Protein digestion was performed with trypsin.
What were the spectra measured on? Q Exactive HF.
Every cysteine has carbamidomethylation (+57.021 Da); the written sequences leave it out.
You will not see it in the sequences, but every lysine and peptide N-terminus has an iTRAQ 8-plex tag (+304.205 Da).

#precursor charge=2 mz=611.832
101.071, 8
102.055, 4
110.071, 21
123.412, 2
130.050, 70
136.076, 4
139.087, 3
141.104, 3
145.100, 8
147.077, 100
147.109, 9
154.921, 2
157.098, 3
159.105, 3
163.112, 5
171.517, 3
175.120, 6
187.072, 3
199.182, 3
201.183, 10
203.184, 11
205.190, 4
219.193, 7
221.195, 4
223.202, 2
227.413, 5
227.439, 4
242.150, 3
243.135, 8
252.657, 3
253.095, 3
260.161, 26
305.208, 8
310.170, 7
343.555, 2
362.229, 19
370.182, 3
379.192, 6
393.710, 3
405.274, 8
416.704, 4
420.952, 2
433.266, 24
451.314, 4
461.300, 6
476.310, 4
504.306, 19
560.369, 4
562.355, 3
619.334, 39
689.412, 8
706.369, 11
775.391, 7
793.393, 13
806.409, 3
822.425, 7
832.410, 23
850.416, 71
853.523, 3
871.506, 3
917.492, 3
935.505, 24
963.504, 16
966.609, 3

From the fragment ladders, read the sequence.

Neutral precursor mass: 1221.649 Da, from m/z 611.832 at charge 2+.

b ions in order from the N-terminus, measured from a proton (1.007):
b1 362.229: +361.222 = G with the terminal +304.21
b2 433.266: +71.037 = A
b3 504.306: +71.040 = A
b4 619.334: +115.028 = D
b5 706.369: +87.035 = S
b6 793.393: +87.024 = S
b7 850.416: +57.023 = G
b8 963.504: +113.088 = L/I
Subtract the last b ion from the whole peptide (MH+, less water): 241.14 = possibly L/I + Q (order not shown)

Result: GAADSSGL(241.14 Da), incomplete where a mass is shown. Mass does not tell L from I, so L stands for either.

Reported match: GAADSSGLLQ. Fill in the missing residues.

LQ weighs 241.143, for the gap of 241.14.
Peptide mass: 1221.651 Da (calculated).

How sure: near certain
Fragment annotation: 147.077 = y1, 260.161 = y2, 362.229 = b1, 433.266 = b2, 504.306 = b3, 619.334 = b4, 706.369 = b5, 793.393 = b6, 850.416 = b7, 963.504 = b8, 130.050 = y1-17, 242.150 = y2-18, 243.135 = y2-17, 775.391 = b6-18, 832.410 = b7-18, 405.274 = a2, 476.310 = a3, 822.425 = a7, 935.505 = a8, 187.072 = int(AD), 101.071 = immonium Q